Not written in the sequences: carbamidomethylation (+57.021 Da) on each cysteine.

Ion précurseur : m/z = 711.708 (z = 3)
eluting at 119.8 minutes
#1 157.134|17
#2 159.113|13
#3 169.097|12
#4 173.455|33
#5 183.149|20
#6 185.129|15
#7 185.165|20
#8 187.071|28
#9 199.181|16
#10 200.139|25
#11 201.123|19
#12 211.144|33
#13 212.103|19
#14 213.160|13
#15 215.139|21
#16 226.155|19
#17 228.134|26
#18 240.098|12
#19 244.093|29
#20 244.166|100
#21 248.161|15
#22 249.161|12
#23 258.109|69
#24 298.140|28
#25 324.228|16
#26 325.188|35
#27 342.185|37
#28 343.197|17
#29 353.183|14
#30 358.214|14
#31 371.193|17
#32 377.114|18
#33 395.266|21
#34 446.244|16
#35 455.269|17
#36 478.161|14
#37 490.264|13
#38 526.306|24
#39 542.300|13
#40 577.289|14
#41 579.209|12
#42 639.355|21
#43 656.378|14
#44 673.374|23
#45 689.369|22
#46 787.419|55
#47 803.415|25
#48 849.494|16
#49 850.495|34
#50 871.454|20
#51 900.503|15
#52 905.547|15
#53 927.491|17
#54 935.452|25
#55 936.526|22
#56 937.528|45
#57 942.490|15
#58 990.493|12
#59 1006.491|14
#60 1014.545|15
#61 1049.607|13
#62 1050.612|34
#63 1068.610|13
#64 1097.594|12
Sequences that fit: {"MPLIAFNINLATTNM(+15.99)DIPK": "very high"}
Modifications: oxidation on M15
Chemical formula: C95H157N23O28S2
Explained intensity: 34%
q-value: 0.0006
Protein: glutamate formimidoyltransferase (ftcD, D5RBK0)
Location: 180-198
Neutral mass: 2132.102 Da
Residues whose order the peaks leave open: M1-L3, T12-I17, P18-K19
Peak identities: 226.155 -> y2-H2O, 244.166 -> y2, 324.228 -> internal PLI, 342.185 -> b3, 377.114 -> internal NM(+15.99)D, 395.266 -> internal PLIA, 446.244 -> internal IAFN, 455.269 -> b4, 478.161 -> internal TNM(+15.99)D, 526.306 -> b5, 656.378 -> internal PLIAFN, 673.374 -> b6, 787.419 -> b7, 871.454 -> y8-CH4SO, 900.503 -> b8, 935.452 -> y8, 942.490 -> y9-CH4SO, 1006.491 -> y9, 1014.545 -> b9
Further peaks fit a co-eluting peptide: EGAIISPIFMLTK, 2+, precursor 710.40. Ions: 187.071 -> b2, 248.161 -> y2, 258.109 -> b3, 371.193 -> b4, 639.355 -> y5, 849.494 -> y7, 936.526 -> y8, 1049.607 -> y9

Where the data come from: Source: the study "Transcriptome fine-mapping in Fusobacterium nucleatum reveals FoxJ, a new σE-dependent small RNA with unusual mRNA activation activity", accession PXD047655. The biological source of the sample is Fusobacterium nucleatum subsp. nucleatum ATCC 23726. Recorded for this sample: strain: ATCC 23726; material: cells; genome: NZ_CP028109.1. The proteins had been digested by trypsin. For these measurements the instrument was Orbitrap Fusion and fragmentation was done by HCD.